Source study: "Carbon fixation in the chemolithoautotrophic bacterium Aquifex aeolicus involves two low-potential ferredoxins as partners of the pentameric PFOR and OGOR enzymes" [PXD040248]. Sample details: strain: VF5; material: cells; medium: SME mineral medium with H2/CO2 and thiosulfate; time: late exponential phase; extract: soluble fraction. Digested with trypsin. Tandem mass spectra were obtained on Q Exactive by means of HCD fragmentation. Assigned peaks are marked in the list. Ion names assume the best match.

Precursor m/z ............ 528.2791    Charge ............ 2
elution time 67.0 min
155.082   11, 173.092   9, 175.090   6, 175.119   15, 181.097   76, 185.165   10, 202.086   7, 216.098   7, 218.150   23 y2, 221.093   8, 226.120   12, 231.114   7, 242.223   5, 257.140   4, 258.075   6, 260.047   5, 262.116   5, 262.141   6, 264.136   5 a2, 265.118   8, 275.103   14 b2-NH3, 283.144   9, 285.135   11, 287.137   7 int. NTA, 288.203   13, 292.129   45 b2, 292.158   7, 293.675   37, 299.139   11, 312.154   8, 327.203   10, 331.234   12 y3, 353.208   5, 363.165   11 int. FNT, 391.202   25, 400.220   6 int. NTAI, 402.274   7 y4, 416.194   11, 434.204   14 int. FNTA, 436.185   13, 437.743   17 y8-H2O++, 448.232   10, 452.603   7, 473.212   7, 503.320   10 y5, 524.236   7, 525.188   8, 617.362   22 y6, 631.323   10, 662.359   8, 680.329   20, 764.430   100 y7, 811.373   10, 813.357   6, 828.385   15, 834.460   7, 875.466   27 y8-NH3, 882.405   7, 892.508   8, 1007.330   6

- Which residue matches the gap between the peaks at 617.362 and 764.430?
  The two peaks differ by 147.068; this matches phenylalanine (F), residue mass 147.068.

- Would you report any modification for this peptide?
  Nope.

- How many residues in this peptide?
  9 residues in total.

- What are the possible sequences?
  - YQFNTAIAK, very high